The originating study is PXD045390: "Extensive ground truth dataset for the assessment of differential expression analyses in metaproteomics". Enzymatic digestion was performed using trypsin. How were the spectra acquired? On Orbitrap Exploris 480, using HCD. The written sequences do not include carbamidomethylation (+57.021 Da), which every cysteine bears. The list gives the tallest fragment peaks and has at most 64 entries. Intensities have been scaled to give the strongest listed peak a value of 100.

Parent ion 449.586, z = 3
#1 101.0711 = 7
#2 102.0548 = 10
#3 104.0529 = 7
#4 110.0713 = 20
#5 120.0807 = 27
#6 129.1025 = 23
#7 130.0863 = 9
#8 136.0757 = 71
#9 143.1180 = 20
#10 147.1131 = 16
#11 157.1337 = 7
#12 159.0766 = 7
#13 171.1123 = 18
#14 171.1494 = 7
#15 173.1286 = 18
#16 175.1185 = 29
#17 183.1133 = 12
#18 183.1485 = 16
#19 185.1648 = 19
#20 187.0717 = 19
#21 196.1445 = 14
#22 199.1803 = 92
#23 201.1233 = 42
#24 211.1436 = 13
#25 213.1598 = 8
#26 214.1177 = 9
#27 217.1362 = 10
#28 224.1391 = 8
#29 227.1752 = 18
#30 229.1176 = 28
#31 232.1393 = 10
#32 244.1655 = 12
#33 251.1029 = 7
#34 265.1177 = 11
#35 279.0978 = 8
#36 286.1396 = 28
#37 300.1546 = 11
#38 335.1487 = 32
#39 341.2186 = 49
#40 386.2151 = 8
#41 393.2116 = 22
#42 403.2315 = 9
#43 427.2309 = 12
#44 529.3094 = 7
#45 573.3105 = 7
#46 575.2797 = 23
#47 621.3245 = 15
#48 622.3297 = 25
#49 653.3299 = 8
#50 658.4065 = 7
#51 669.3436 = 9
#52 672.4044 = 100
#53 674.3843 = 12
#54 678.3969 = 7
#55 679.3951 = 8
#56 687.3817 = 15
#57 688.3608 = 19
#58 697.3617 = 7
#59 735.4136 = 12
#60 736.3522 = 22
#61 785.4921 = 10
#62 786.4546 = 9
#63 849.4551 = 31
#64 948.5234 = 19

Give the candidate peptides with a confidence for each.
{"IDAVVNLSGHPPK": 0.99}

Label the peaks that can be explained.
mz,ion
110.0713,imm. H
129.1025,y1-H2O
130.0863,y1-NH3
147.1131,y1
171.1123,y3++
201.1233,a2
229.1176,b2
244.1655,y2
286.1396,internal DAV
300.1546,b3
341.2186,y3
622.3297,y6
735.4136,y7
849.4551,y8
948.5234,y9

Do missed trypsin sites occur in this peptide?
No missed sites.

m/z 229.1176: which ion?
It is b2 at m/z 229.1176: the first 2 residues (ID), charge 1+.